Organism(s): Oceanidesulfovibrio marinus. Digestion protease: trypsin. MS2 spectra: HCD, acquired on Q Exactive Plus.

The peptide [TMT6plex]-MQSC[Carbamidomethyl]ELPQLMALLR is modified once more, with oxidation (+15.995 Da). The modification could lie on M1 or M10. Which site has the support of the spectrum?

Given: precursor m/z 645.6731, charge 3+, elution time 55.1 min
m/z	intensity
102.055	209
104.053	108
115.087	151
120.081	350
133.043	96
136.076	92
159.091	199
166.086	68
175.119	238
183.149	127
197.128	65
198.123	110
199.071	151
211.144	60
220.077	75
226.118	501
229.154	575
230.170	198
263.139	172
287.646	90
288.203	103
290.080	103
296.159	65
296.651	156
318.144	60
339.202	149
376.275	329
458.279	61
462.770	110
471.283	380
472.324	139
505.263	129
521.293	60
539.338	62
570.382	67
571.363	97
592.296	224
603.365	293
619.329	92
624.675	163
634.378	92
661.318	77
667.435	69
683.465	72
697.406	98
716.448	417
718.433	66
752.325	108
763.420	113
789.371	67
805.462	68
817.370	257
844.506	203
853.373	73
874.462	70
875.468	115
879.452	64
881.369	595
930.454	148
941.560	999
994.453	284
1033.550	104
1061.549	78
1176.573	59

It is on M1, making the peptide [TMT6plex]-M[Oxidation]QSC[Carbamidomethyl]ELPQLMALLR. On the basis of y6 at 716.448, b5 at 881.369 and y8 at 941.560, the site that fits is M1, not M10.

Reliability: confident
Assignments:
y8 941.560
b5 881.369
int. PQ 226.118
y6 716.448
y8(2+) 471.283
y5 603.365
b6 994.453
b5-CH4SO 817.370
y1 175.119
b3 592.296
imm(E) 102.055
y7 844.506
tag ion 230.170
int. LPQ 339.202
b6-CH4SO 930.454
y4 472.324
b2 505.263
int. LP-CO 183.149
int. PQ-CO 198.123
y8-NH3(2+) 462.770
b4 752.325
imm(M) 104.053
y2 288.203
int. C[Carbamidomethyl]E 290.080
imm(C(cam)) 133.043
a5 853.373
int. LP 211.144